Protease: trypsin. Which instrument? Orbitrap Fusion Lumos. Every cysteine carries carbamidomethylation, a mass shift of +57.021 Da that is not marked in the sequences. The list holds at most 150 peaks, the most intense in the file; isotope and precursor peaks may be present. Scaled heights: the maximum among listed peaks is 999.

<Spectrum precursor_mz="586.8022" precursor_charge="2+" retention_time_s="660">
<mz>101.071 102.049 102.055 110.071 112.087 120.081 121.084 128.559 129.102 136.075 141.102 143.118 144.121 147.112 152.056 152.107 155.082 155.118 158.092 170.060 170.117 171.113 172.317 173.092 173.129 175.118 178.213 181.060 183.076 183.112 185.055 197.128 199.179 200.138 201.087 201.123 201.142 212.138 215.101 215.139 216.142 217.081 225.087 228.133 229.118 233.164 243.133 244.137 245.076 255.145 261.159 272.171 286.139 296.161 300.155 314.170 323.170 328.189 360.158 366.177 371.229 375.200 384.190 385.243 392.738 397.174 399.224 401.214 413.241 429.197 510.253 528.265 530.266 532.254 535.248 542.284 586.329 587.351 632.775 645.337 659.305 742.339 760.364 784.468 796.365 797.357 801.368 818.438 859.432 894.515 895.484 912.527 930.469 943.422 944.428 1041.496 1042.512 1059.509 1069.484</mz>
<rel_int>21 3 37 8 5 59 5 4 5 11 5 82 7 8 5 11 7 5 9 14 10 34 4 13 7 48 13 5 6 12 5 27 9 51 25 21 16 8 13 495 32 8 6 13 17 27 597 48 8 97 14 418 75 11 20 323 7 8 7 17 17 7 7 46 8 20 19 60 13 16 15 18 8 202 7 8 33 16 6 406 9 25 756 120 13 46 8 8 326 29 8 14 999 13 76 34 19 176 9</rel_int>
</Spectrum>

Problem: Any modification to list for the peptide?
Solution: No, none to report.

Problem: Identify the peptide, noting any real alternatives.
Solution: LEAVDLMEPR
Confidence: very strong

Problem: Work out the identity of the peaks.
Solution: imm. E (102.055) | imm. R-NH3 (112.087) | int(AV-CO) (143.118) | int(AV-CO) 13C (144.121) | y1-NH3 (158.092) | int(AV) (171.113) | int(EA-CO) (173.092) | y1 (175.118) | int(EA-H2O) (183.076) | int(EA) (201.087) | int(DL-CO) (201.123) | int(VD) (215.101) | a2 (215.139) | a2 13C (216.142) | int(DL) (229.118) | b2 (243.133) | b2 13C (244.137) | y2-NH3 (255.145) | y2 (272.171) | int(AVD) (286.139) | b3-H2O (296.161) | int(EAV) (300.155) | b3 (314.170) | y5(2+) (323.170) | int(VDL) (328.189) | int(DLM) (360.158) | y3-NH3 (384.190) | a4 (385.243) | int(AVDL) (399.224) | y3 (401.214) | b4 (413.241) | b5-H2O (510.253) | b5 (528.265) | y4 (532.254) | y5 (645.337) | y6 (760.364) | y7 (859.432) | y8 (930.469) | y9-H2O (1041.496) | y9 (1059.509)

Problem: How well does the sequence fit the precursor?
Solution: Against the calculated m/z of 586.8026, the error is -0.7 ppm.

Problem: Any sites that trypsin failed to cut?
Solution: Zero.

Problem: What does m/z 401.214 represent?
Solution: You are looking at y3 at m/z 401.214, which corresponds to the last 3 residues (EPR), charge 1+.

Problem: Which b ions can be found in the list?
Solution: b2, b3, b4 and b5.